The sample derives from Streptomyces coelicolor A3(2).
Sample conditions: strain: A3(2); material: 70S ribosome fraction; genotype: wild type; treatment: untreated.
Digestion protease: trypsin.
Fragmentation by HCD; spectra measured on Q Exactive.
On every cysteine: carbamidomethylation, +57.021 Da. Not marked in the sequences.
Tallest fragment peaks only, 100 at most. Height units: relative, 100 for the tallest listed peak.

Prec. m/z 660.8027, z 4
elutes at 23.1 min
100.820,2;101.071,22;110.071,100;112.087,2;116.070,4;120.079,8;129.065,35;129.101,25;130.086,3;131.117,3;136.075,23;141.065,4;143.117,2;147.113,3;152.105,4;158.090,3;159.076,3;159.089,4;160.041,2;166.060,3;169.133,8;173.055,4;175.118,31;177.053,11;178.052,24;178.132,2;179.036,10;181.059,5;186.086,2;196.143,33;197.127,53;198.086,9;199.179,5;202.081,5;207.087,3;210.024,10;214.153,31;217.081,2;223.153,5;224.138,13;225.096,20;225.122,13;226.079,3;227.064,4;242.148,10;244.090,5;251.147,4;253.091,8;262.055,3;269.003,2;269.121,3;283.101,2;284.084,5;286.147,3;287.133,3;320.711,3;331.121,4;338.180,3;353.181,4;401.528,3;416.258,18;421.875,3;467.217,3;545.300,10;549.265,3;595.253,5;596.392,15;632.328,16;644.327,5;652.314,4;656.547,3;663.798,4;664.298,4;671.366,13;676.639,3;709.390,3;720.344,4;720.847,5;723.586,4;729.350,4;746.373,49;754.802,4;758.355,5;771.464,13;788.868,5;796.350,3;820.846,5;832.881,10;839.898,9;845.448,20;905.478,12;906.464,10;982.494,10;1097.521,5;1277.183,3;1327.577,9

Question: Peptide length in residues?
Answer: 23 residues.

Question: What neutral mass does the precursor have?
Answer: Applying (m/z − 1.00728) × 4 yields 2639.182 Da.

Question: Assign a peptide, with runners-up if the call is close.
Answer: QIQDGASNYSHINDDHVNSEIQR
Match probability: 0.99
Lower-ranked matches: none found

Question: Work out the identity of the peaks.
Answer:
m/z 101.071: a1+
m/z 110.071: imm(H)
m/z 112.087: imm(R-NH3)
m/z 129.065: int GA
m/z 136.075: imm(Y)
m/z 141.065: int AS-H2O
m/z 158.090: y1-NH3+
m/z 159.076: int AS
m/z 173.055: int DG
m/z 175.118: y1+
m/z 202.081: int SN
m/z 207.087: int SH-H2O
m/z 214.153: a2+
m/z 217.081: int SE
m/z 223.153: int HI-CO
m/z 224.138: b2-H2O+
m/z 225.096: int SH
m/z 225.122: b2-NH3+
m/z 242.148: b2+
m/z 244.090: int QD
m/z 251.147: int HI
m/z 253.091: int DH
m/z 286.147: y2-NH3+
m/z 331.121: int NSE
m/z 338.180: int SHI
m/z 353.181: b3-NH3+
m/z 416.258: y3+
m/z 467.217: b4-H2O+
m/z 545.300: y4+
m/z 549.265: y9++
m/z 632.328: y5+
m/z 656.547: precursor-NH3++++
m/z 663.798: y11++
m/z 664.298: y11++ isotope
m/z 676.639: y17+++
m/z 720.344: y12++
m/z 720.847: y12++ isotope
m/z 729.350: y6-NH3+
m/z 746.373: y6+
m/z 788.868: y13++
m/z 796.350: b8-H2O+
m/z 820.846: b15-H2O++
m/z 845.448: y7+
m/z 982.494: y8+
m/z 1097.521: y9+

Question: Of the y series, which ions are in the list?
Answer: y1, y3, y4, y5, y6, y7, y8, y9, y11, y12, y13 and y17.

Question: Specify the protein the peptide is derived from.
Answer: BldKB, putative ABC transport system lipoprotein (bldKB, Q93IU2), residues 513 to 535.